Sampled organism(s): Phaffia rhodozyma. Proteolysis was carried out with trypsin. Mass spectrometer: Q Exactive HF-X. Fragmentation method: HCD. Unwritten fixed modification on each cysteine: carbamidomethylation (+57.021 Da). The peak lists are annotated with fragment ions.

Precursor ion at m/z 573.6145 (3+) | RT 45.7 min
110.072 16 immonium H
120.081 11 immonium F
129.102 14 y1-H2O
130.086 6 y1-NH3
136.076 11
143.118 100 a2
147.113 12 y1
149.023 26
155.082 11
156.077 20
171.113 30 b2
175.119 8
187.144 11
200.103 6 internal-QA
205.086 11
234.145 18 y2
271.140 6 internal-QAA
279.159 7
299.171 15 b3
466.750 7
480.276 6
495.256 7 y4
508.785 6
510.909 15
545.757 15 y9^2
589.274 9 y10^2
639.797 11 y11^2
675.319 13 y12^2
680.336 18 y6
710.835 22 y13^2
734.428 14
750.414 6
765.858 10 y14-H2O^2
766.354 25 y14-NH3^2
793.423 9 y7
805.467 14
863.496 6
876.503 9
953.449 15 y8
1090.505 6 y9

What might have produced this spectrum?
GIQAATSHCLGQNFSK - 0.99

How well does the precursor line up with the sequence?
Calculated m/z 573.6141 implies an error of +0.6 ppm.